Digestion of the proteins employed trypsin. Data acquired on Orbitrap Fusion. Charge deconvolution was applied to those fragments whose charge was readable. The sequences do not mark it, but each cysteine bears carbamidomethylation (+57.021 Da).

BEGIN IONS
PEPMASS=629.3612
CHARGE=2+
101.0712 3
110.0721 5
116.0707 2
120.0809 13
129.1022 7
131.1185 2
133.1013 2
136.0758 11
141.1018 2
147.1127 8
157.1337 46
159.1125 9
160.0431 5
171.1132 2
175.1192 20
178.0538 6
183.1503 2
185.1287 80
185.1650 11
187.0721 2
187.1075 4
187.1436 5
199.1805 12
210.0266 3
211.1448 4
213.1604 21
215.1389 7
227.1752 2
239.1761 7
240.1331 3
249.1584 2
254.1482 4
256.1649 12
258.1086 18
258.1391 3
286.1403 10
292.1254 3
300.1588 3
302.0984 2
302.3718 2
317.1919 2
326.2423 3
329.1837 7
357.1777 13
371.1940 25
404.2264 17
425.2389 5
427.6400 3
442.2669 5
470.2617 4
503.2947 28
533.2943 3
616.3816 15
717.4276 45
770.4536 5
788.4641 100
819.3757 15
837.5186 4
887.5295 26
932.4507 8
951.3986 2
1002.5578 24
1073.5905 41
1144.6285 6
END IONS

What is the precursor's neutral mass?
Applying (m/z − 1.00728) × 2 yields 1256.708 Da.

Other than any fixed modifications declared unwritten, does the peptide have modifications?
No, nothing to report.

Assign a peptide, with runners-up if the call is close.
{"LAADVATLVSAAR": "very high, 99%"}

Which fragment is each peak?
788.46 → y8
185.13 → b2
157.13 → a2
717.43 → y7
1073.59 → y11
503.29 → y5
887.53 → y9
371.19 → b4
1002.56 → y10
213.16 → int LV
175.12 → y1
258.11 → int AAD
404.23 → y4
616.38 → y6
357.18 → int AADV
256.16 → b3
185.17 → int LV-CO
286.14 → int ADV
159.11 → int VS-CO
215.14 → int TL
329.18 → int VSAA
1144.63 → y12
770.45 → y8-H2O
442.27 → a5
187.14 → int TL-CO
470.26 → b5
187.11 → int VS
317.19 → y3
187.07 → int AD
171.11 → int VA